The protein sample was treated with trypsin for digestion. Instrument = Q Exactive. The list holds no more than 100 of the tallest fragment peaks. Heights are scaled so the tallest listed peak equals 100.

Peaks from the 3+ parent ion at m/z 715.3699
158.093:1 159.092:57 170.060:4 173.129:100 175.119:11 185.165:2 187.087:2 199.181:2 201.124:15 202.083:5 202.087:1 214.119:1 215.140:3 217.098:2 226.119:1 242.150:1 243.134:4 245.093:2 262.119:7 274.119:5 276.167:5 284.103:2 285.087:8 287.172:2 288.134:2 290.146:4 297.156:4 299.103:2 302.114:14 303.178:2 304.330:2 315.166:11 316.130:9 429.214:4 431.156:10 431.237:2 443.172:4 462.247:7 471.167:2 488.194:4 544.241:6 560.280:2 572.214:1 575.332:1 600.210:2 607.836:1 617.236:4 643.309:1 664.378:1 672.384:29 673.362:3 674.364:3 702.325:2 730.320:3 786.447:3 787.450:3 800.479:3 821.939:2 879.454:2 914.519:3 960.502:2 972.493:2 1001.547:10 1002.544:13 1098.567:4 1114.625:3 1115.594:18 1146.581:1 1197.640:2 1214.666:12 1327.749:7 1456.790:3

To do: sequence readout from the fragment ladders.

The precursor ion (m/z 715.3699, charge 3+) has a neutral mass of 2143.088 Da.

y ladder from the C-terminus, baseline water + proton = 19.018:
y1 175.119: +156.101 = R
y2 276.167: +101.048 = T
y3 462.247: +186.080 = W
y4 575.332: +113.085 = L/I
y5 672.384: +97.052 = P
y6 800.479: +128.095 = K
y7 914.519: +114.040 = N
y8 1001.547: +87.028 = S
y9 1115.594: +114.047 = N
y10 1214.666: +99.072 = V
y11 1327.749: +113.083 = L/I
y12 1456.790: +129.041 = E
Intact peptide (MH+) less the final y ion: 687.31 = a gap that this step does not resolve

These singly charged ions give only part of the sequence: {687.31}ELVNSNKPLWTR. I and L are not distinguished.

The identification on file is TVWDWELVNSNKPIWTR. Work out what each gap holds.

TVWDW accounts for the 687.31 gap (calc. 687.302).
Its calculated mass is 2143.085 Da, and the precursor gives 2143.088.

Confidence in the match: 0.99
Ion assignments:
158.093,y1-NH3
159.092,W immonium
173.129,a2
175.119,y1
201.124,b2
202.083,internal-NS
214.119,internal-VN
215.140,internal-EL-CO
243.134,internal-EL
274.119,internal-WD-CO
276.167,y2
288.134,internal-WT
302.114,internal-WD
316.130,internal-WE
429.214,internal-WEL
431.156,internal-DWE
462.247,y3
488.194,internal-WDW
544.241,internal-DWEL
575.332,y4
607.836,y10++
617.236,internal-WDWE
664.378,y11++
672.384,y5
800.479,y6
821.939,y13++
879.454,y14++
914.519,y7
972.493,y15++
1001.547,y8
1098.567,y9-NH3
1115.594,y9
1197.640,y10-NH3
1214.666,y10
1327.749,y11
1456.790,y12